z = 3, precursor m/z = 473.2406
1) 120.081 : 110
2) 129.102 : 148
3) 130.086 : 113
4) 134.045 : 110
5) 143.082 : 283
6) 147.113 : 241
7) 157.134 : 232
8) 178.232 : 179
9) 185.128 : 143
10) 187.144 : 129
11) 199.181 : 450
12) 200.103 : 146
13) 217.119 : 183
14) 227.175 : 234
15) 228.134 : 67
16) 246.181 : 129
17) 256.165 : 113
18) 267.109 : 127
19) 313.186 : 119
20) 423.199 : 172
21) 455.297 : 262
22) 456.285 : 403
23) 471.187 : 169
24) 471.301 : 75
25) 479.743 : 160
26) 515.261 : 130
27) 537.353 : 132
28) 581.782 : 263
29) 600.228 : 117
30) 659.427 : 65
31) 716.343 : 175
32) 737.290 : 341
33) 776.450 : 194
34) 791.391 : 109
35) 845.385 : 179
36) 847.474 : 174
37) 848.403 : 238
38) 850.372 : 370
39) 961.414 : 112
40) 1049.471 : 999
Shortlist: {"AALLAQLHEHEAD": 0.99}
Modifications: none | Calculated mass: 1416.6997 Da | Precursor mass error: +0.2 ppm | Backbone bonds with an ion: 8 of 12 | Residues the ladder does not order: A5-Q6, H10-A12
Annotation: 134.045 [y1+] | 143.082 [b2+] | 256.165 [b3+] | 313.186 [internal-LAQ] | 471.187 [y4+] | 581.782 [y10++] | 600.228 [y5+] | 737.290 [y6+] | 850.372 [y7+] | 961.414 [y8-NH3+] | 1049.471 [y9+]

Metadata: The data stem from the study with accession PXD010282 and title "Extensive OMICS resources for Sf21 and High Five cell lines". Species in the dataset: Spodoptera frugiperda and Trichoplusia ni. Sample conditions: strain: High Five; material: cells; extract: tryptic peptides, high pH reversed-phase prefractionated; method: MaxQuant Andromeda peak list, HCD FTMS. The peptides come from proteins digested with trypsin. These are deconvoluted peaks, so an ion of higher charge, the precursor included, can appear at its 1+ m/z.